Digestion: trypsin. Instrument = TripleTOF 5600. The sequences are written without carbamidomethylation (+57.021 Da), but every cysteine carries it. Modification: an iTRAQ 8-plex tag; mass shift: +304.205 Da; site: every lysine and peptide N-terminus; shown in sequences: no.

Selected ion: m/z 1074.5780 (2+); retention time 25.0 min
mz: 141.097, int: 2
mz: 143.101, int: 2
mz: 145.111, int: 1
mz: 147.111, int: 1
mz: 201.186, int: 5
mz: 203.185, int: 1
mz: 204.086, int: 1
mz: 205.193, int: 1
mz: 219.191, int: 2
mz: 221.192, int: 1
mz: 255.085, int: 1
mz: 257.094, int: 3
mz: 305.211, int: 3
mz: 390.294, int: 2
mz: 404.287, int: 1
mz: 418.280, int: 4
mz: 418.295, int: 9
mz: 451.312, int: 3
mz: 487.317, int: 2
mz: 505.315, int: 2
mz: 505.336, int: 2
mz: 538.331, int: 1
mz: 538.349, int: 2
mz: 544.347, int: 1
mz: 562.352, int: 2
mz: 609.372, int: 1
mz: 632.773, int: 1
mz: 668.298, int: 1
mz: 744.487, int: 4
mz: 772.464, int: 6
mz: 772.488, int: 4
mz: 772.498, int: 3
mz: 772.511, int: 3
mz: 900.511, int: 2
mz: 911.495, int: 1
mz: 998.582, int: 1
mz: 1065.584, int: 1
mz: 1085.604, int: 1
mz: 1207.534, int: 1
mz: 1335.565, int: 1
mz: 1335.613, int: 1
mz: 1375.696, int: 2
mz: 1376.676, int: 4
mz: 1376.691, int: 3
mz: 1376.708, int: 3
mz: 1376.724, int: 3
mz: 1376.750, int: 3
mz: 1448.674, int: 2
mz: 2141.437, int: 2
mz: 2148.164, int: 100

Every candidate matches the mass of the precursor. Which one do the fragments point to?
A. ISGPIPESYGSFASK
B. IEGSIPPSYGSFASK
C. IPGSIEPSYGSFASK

Answer: A

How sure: high, 99%
Labelled peaks: whole tag (305.211), a1 (390.294), b1 (418.295), y1 (451.312), b2-H2O (487.317), b2 (505.336), y2 (538.349), b3-H2O (544.347), b3 (562.352), b5 (772.488), y6 (900.511), b7 (998.582), precursor-H2O(2+) (1065.584), b8 (1085.604), y10 (1376.708)